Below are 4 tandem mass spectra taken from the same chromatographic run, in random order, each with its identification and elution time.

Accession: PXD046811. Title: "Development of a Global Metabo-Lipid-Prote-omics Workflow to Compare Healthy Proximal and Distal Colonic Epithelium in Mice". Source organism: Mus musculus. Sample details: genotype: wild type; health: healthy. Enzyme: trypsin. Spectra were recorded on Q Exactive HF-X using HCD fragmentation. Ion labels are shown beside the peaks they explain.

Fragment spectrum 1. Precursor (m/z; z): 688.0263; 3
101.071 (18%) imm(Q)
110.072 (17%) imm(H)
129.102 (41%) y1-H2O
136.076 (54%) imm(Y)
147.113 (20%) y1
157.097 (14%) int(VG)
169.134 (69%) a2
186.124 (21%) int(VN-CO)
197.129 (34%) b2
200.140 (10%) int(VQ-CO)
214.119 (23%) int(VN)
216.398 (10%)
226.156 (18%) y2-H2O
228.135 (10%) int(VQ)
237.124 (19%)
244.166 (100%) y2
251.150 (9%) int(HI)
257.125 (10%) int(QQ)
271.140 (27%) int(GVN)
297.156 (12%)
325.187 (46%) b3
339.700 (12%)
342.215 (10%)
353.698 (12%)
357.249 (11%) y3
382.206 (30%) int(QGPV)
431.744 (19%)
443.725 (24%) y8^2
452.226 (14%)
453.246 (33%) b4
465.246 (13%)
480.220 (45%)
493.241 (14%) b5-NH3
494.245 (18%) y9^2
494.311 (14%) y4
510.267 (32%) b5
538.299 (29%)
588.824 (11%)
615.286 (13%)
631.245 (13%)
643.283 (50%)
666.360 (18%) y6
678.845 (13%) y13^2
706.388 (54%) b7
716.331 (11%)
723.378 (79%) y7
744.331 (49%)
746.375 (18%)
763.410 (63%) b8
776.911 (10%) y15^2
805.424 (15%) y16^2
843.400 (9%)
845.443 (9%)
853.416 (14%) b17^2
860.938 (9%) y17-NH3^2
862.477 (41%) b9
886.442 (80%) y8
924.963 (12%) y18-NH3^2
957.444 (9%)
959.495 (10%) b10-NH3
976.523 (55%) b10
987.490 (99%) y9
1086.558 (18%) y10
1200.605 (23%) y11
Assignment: PVQQGPVGVNVTYGGDHIPK
Conf.: very strong
Recorded at 75.2 min

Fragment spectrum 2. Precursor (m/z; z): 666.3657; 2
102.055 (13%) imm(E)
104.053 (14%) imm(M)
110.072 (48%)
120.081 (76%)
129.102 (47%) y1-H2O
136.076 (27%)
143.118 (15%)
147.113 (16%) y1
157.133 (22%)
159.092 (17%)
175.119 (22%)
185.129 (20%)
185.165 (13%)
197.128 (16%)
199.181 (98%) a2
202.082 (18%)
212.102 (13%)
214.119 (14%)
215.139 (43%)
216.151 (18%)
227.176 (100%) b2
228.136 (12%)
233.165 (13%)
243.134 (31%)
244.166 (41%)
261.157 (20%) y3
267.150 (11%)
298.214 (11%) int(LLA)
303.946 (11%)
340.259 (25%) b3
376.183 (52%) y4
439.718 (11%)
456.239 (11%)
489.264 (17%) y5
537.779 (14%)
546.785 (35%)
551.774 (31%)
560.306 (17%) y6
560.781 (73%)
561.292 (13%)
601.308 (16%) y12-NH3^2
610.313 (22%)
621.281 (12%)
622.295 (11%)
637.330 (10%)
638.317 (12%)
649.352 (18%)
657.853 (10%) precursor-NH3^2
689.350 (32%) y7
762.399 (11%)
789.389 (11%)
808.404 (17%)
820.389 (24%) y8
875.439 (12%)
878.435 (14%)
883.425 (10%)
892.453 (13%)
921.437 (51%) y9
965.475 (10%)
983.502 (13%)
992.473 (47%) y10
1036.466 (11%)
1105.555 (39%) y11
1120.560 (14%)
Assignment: LLLATMEALN[+0.9840]GGK
Conf.: very strong
Recorded at 89.8 min

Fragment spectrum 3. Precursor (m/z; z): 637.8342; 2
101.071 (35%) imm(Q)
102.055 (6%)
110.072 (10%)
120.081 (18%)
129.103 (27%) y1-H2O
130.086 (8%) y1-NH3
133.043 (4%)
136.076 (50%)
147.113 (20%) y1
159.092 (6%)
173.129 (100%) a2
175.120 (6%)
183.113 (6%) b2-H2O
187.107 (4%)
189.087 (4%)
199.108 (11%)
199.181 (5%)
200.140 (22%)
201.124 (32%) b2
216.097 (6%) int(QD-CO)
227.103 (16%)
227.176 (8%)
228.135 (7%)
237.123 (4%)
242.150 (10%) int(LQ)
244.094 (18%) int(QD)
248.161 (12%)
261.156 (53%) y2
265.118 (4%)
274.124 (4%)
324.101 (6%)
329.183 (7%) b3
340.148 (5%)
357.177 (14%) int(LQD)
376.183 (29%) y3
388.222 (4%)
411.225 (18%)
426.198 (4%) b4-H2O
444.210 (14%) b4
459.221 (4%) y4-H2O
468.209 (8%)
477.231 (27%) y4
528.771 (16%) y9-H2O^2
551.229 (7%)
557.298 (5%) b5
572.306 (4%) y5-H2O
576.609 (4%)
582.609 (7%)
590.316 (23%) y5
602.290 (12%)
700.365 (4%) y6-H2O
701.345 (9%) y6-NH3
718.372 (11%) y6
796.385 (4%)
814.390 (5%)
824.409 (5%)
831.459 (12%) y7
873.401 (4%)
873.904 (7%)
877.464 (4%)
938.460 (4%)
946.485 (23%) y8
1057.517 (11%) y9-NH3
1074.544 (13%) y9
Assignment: SLQDLQLTN[+0.9840]NK
Conf.: strong
Recorded at 64.1 min

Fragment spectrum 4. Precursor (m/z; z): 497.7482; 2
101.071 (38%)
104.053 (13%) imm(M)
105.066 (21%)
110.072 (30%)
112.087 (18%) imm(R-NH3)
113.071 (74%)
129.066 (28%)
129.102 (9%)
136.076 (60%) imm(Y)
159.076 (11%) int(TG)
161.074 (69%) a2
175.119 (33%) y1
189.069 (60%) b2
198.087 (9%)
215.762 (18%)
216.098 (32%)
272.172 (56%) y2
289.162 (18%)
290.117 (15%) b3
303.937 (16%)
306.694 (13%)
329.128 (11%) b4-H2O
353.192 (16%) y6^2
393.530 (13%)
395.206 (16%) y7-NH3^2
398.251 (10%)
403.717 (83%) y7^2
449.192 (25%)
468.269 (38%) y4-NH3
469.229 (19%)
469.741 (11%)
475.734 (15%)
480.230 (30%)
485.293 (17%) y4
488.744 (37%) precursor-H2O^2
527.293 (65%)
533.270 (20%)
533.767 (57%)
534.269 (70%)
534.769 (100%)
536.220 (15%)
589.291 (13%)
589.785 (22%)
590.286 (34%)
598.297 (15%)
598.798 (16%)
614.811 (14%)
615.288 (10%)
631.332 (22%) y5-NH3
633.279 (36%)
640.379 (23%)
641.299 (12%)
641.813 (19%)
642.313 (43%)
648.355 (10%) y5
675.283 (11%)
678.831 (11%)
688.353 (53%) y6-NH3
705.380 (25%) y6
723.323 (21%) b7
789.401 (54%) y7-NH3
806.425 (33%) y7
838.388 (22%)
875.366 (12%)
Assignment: GMTGYGRPR
Conf.: very strong
Recorded at 33.0 min